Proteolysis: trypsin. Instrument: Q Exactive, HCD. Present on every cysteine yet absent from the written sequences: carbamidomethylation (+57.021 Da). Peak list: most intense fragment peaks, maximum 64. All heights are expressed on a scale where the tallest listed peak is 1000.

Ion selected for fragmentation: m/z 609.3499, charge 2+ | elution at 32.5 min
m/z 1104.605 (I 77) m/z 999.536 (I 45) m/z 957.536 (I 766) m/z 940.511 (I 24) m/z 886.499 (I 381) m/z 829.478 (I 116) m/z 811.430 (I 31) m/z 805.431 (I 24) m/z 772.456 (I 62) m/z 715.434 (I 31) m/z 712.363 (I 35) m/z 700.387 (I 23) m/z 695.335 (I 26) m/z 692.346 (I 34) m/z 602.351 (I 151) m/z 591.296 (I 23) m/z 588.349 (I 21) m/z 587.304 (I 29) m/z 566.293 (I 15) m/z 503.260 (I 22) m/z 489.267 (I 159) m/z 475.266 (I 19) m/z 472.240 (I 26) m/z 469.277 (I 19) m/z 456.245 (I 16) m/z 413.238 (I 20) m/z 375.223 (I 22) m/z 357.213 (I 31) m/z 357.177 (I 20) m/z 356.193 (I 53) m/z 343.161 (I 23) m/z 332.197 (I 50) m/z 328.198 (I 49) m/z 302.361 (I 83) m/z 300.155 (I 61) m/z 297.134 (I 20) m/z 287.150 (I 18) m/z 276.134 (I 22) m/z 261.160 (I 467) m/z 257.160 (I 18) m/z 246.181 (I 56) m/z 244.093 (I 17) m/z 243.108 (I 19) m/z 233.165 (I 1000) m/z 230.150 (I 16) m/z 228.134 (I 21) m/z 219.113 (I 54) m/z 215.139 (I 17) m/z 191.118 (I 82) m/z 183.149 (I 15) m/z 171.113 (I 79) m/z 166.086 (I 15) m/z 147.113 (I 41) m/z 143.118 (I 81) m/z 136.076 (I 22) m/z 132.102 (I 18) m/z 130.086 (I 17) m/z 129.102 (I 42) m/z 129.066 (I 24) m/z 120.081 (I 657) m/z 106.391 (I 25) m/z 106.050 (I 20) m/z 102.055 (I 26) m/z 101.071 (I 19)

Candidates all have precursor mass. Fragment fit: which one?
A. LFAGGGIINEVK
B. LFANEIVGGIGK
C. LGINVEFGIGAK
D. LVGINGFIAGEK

A fits best.

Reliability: near certain, 99%
Ions assigned:
101.071  AG-CO internal
102.055  immonium E
120.081  immonium F
129.066  AG internal
129.102  y1-H2O
130.086  y1-NH3
147.113  y1
191.118  FA-CO internal
219.113  FA internal
228.134  IN internal
233.165  a2
243.108  AGGG internal
244.093  NE internal
246.181  y2
261.160  b2
276.134  FAG internal
332.197  b3
343.161  NEV internal
357.177  INE internal
357.213  y3-H2O
375.223  y3
456.245  INEV internal
472.240  y4-NH3
475.266  a6
489.267  y4
503.260  b6
602.351  y5
715.434  y6
772.456  y7
829.478  y8
886.499  y9
940.511  y10-NH3
957.536  y10
1104.605  y11
Likely co-fragmented peptide: GLELITKDELS/2 at m/z 609.34, with y1 106.050, b2 171.113, b3 300.155, b4 413.238, y5 591.296, y6 692.346, y7 805.431, b9 999.536